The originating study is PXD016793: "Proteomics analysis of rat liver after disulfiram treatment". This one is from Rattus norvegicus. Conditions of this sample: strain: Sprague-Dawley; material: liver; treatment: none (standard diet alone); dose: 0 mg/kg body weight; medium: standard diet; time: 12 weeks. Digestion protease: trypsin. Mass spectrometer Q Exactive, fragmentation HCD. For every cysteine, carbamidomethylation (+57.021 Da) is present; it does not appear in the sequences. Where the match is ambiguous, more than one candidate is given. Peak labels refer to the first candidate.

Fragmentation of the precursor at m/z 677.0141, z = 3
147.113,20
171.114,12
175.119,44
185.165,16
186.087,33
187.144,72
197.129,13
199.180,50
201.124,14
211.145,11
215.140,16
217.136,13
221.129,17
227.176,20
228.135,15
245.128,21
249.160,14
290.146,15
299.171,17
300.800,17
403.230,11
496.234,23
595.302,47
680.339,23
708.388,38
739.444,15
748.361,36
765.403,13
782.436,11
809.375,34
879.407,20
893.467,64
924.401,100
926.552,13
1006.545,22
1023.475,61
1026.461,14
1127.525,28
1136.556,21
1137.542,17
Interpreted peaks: 171.114 = int. LG | 175.119 = y1 | 186.087 = int. GQ | 228.135 = int. VQ | 290.146 = y2 | 299.171 = int. LGQ | 403.230 = y3 | 496.234 = b4 | 595.302 = b5 | 680.339 = y5 | 708.388 = b6 | 765.403 = b7 | 809.375 = y6 | 893.467 = b8 | 924.401 = y7 | 1006.545 = b9 | 1023.475 = y8 | 1136.556 = y9
Top candidate: HVQMVLGQLVDENYLDR, probability 99%
Mods: none
Molecular formula: C88H141N25O28S
Monoisotopic mass: 2028.0099 Da
Intensity explained: 56%
Bonds covered: 12 of 16
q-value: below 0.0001
Species: Rattus norvegicus
Neutral mass: 2028.020 Da
Order taken from the database: H1-M4, N13-Y14